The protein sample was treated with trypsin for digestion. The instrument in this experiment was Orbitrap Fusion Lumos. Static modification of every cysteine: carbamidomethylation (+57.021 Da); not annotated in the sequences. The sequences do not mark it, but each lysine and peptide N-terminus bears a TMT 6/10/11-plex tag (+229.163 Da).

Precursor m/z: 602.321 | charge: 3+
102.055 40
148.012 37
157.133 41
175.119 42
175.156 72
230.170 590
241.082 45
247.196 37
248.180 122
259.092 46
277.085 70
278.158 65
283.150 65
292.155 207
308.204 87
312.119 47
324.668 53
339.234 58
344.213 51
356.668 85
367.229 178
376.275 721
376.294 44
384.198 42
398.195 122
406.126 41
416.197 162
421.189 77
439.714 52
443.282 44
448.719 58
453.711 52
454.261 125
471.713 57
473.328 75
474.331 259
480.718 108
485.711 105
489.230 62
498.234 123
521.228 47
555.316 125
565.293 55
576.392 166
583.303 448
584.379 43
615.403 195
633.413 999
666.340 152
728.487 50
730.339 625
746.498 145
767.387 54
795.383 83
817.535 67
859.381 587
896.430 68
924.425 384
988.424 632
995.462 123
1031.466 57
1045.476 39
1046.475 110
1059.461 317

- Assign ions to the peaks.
  633.41 is y4, 376.28 is y1, 988.42 is b6, 730.34 is b4, 230.17 is tag ion, 859.38 is b5, 583.30 is b3, 924.43 is b6-CH4SO, 1059.46 is b7, 292.16 is b3++, 615.40 is y4-H2O, 367.23 is b1, 576.39 is y3, 666.34 is b4-CH4SO, 746.50 is y5, 454.26 is b2, 995.46 is b7-CH4SO, 485.71 is b6-H2O++, 308.20 is y4-H2O++, 356.67 is b4-H2O++, 795.38 is b5-CH4SO, 421.19 is b5-H2O++, 277.09 is int EM(ox), 817.54 is y6, 283.15 is b3-H2O++, 339.23 is a1, 1031.47 is a7, 565.29 is b3-H2O, 728.49 is y5-H2O, 521.23 is b7-H2O++, 259.09 is int EE, 241.08 is int EE-H2O, 406.13 is int EM(ox)E, 102.06 is immonium E

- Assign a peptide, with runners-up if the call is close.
  #1 HSEM(ox)EEAIGTVK, 99%

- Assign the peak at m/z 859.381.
  The m/z 859.381 peak is b5, meaning the first 5 residues (HSEME), charge 1+.

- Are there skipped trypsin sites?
  None were missed.

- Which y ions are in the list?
  y1, y3, y4, y5 and y6.